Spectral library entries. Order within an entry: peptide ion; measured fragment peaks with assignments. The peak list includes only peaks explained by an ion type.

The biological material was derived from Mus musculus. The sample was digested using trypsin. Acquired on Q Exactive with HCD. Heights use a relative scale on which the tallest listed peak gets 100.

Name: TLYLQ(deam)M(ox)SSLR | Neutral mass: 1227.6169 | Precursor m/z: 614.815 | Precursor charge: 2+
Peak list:
{86.097, 71} (imm L/I)
{136.075, 83} (imm Y)
{175.118, 17} (y1)
{187.143, 100} (a2)
{215.138, 36} (b2)
{249.159, 22} (int. LY-28)
{277.154, 8} (int. LY)
{378.201, 9} (b3)
{462.266, 7} (y4)
{545.303, 10} (y5-64)
{609.301, 11} (y5)
{674.345, 22} (y6-64)
{738.344, 25} (y6)
{787.428, 24} (y7-64)
{851.426, 17} (y7)
{950.491, 41} (y8-64)
{1014.491, 23} (y8)
Probability correct: 0.99